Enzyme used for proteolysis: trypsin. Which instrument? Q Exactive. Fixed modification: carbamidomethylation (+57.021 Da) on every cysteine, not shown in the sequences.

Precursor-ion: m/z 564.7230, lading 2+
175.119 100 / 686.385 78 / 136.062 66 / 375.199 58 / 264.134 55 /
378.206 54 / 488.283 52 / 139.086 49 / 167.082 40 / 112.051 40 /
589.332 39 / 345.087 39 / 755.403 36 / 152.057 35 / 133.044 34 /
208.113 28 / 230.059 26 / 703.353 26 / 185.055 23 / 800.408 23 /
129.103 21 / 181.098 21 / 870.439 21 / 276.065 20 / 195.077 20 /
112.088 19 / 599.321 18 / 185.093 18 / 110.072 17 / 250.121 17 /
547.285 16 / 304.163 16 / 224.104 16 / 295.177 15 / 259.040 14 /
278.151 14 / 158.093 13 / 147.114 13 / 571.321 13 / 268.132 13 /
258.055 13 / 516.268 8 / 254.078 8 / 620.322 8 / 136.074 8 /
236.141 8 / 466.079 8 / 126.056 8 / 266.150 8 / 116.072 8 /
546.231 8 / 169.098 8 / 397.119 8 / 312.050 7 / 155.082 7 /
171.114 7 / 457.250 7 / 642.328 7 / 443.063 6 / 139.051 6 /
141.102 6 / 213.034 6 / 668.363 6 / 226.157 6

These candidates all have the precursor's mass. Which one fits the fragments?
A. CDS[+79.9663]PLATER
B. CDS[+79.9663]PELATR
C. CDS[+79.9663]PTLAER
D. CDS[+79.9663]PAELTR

Candidate C. Matched b and y fragment ions: 6 for A, 5 for B, 8 for C and 5 for D.

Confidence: 99%
Marked peaks:
- y1+, 175.119
- y2+, 304.163
- y3+, 375.199
- y4+, 488.283
- y5+, 589.332
- y6+, 686.385
- b2+, 276.065
- b3+, 443.063
- y1-NH3+, 158.093
- y5-H2O+, 571.321
- y7-H3PO4+, 755.403
- y7-H3PO4++, 378.206
- y8-H3PO4+, 870.439
- b2-H2O+, 258.055
- b3-H3PO4+, 345.087
- a1+, 133.044
- imm(R-NH3), 112.088